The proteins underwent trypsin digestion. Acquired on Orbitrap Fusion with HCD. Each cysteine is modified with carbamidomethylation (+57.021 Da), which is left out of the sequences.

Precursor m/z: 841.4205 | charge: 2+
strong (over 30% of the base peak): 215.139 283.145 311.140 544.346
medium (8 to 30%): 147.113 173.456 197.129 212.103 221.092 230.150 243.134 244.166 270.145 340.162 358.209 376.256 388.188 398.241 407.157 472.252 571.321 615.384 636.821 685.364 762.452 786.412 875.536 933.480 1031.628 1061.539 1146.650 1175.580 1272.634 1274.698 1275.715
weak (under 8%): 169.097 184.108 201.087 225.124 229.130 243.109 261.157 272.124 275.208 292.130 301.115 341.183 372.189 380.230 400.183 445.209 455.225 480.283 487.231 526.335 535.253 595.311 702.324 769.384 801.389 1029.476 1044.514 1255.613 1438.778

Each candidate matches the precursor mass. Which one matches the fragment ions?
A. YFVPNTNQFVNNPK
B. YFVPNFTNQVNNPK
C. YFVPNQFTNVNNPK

Candidate C: YFVPNQFTNVNNPK. How many b and y ions match? 10 for A, 10 for B and 13 for C.

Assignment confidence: 99%
Annotated peaks: 147.11 y1+, 184.11 internal-PN-CO, 197.13 internal-VP, 212.10 internal-PN, 243.11 internal-NQ, 244.17 y2+, 283.15 a2+, 311.14 b2+, 340.16 internal-PNQ, 341.18 y3-NH3+, 358.21 y3+, 455.23 y4-NH3+, 472.25 y4+, 487.23 internal-PNQF, 571.32 y5+, 636.82 y11++, 685.36 y6+, 702.32 internal-PNQFTN, 769.38 y7-NH3+, 786.41 y7+, 933.48 y8+, 1044.51 y9-NH3+, 1061.54 y9+, 1175.58 y10+, 1255.61 y11-NH3+, 1272.63 y11+
Likely interfering peptide: EIYGADGVIFAPATKK (2+, m/z 840.45): 243.13 b2+, 275.21 y2+, 376.26 y3+, 544.35 y5+, 615.38 y6+, 762.45 y7+, 875.54 y8+, 1031.63 y10+, 1146.65 y11+